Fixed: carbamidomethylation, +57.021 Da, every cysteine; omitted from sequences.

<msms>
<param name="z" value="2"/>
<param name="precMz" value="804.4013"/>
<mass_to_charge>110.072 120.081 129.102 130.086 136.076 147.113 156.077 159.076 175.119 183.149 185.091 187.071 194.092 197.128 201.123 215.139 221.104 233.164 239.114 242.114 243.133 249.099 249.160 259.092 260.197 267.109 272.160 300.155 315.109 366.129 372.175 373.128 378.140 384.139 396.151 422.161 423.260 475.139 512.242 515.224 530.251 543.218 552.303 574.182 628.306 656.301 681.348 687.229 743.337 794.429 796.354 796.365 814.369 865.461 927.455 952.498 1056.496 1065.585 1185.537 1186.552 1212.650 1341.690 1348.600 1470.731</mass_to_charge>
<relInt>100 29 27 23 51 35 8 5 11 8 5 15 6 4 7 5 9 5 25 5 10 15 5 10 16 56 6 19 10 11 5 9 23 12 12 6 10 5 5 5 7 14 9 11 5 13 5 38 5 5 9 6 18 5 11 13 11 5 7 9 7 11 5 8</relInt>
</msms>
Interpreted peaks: 110.07: H immonium, 120.08: F immonium, 129.10: y1-H2O+, 130.09: y1-NH3+, 136.08: Y immonium, 147.11: y1+, 159.08: int. SA, 201.12: int. IS, 215.14: int. LE-CO, 239.11: a2+, 243.13: int. LE, 249.10: b2-H2O+, 259.09: int. EE, 260.20: y2+, 267.11: b2+, 272.16: int. ISA, 372.18: b6++, 378.14: b3-H2O+, 396.15: b3+, 423.26: y3+, 515.22: a4+, 543.22: b4+, 552.30: y4+, 628.31: a5+, 656.30: b5+, 681.35: y5+, 743.34: b6+, 794.43: y6+, 796.37: b7-H2O+, 814.37: b7+, 865.46: y7+, 927.46: b8+, 952.50: y8+, 1056.50: b9+, 1065.59: y9+, 1185.54: b10+, 1212.65: y10+, 1341.69: y11+, 1348.60: b11+, 1470.73: y12+
Putative IDs: {"HEEFISALEEYIK": "99%"}
Mods: none
Monoisotopic mass: 1606.7879 Da
Share of listed intensity explained: 73%
Cleavage: one end was not made by the enzyme

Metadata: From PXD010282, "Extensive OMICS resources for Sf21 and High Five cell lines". Species listed for the study: Spodoptera frugiperda and Trichoplusia ni. Sample details: strain: Sf21; material: cells; extract: tryptic peptides, high pH reversed-phase prefractionated; method: MaxQuant Andromeda peak list, HCD FTMS. Proteins were proteolysed with trypsin. Multiply charged fragments may be listed at their singly charged m/z, since the data were charge-deconvoluted.